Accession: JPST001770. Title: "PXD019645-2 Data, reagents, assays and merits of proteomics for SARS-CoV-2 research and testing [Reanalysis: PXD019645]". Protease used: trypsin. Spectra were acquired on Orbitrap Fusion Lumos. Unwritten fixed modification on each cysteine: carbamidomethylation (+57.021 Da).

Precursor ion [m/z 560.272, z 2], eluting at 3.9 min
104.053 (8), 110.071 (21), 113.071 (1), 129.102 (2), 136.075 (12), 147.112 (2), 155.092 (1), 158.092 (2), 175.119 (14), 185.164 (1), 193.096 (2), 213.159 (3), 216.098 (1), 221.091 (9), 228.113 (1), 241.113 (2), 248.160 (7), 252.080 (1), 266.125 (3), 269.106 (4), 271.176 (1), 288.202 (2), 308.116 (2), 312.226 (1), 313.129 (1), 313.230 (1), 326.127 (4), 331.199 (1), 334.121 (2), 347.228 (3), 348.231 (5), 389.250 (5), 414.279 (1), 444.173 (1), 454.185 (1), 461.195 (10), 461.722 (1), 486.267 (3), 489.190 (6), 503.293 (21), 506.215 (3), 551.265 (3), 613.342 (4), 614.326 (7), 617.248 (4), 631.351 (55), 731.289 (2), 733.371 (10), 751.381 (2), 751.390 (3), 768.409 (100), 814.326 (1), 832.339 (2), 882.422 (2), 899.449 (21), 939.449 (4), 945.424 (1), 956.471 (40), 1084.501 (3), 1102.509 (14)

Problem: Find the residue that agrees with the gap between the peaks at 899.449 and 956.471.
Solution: The interval measures 57.022 and matches glycine (G), residue mass 57.021.

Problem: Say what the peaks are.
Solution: 175.119 y(1) +R, 288.202 y(2) +L, 389.250 y(3) +T, 503.293 y(4) +N, 631.351 y(5) +Q, 768.409 y(6) +H, 899.449 y(7) +M, 956.471 y(8) +G, 221.091 b(2) +YG, 489.190 b(4) +MH, 617.248 b(5) +Q, 731.289 b(6) +N, 832.339 b(7) +T, 945.424 b(8) +L, 158.092 y(1)-NH3, 271.176 y(2)-NH3, 486.267 y(4)-NH3, 613.342 y(5)-H2O, 614.326 y(5)-NH3, 751.381 y(6)-NH3, 882.422 y(7)-NH3, 939.449 y(8)-NH3, 334.121 b(3)-H2O, 814.326 b(7)-H2O, 193.096 a(2), 461.195 a(4), 551.265 p-H2O++, 216.098 internal NT, 241.113 internal MH-CO, 266.125 internal HQ, 269.106 internal MH, 326.127 internal GMH, 454.185 internal GMHQ, 104.053 imm. M, 110.071 imm. H, 136.075 imm. Y

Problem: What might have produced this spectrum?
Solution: YGMHQNTLR
Estimated confidence: confident, 99%
Close rivals: none found

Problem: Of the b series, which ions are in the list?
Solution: b2, b4, b5, b6, b7 and b8.

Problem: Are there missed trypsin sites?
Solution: No, none.

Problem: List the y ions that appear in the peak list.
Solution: y1, y2, y3, y4, y5, y6, y7 and y8.